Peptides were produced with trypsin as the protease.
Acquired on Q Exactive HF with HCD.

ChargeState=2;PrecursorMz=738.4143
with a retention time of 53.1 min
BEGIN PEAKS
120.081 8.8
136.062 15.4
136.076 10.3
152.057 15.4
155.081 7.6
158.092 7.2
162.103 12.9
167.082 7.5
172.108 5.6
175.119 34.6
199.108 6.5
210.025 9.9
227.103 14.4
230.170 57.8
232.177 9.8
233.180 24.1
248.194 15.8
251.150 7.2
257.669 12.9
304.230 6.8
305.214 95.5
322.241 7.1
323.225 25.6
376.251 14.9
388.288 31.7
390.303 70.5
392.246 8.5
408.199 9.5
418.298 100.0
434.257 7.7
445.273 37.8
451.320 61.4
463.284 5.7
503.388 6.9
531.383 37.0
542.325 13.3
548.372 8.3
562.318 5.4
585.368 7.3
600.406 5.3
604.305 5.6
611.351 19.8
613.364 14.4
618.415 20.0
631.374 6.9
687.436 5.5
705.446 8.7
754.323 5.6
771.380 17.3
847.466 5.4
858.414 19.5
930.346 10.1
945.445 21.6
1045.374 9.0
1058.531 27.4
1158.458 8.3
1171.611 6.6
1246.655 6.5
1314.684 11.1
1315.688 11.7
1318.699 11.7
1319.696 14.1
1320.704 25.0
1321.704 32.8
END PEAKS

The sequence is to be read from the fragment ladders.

Converting the precursor at m/z 738.4143 (2+) to neutral mass gives 1474.814 Da.

y series, C-terminal end first, starting from the mass of water plus a proton (19.018):
y1 451.320: +432.302 = K(+304.21)
y2 611.351: +160.031 = C(+57.02)
y3 771.380: +160.029 = C(+57.02)
y4 858.414: +87.034 = S
y5 945.445: +87.031 = S
y6 1058.531: +113.086 = L/I
What is left from the last y ion to MH+: 417.29 = L/I with the terminal +304.21

Beginning at a proton (1.007), read the b ions from the N-terminus:
b1 418.298: +417.291 = L/I with the terminal +304.21
b2 531.383: +113.085 = L/I
b3 618.415: +87.032 = S
b4 705.446: +87.031 = S
Taking water and the last b ion from MH+ leaves 752.36 = a gap, left open

The match is (tmtpro)-LLSSC(cam)C(cam)K(tmtpro) (calculated mass 1474.813 Da). The ladders do not distinguish L from I.

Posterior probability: 0.90
Not ruled out: (tmtpro)-ILSSC(cam)C(cam)K(tmtpro) 0.10
What each peak is, assuming the first: whole tag 305.214, a1 390.303, b1 418.298, y1 451.320, a2 503.388, b2 531.383, b3-H2O 600.406, y2 611.351, b3 618.415, b4-H2O 687.436, b4 705.446, y3 771.380, b5-H2O 847.466, y4 858.414, y5 945.445, y6 1058.531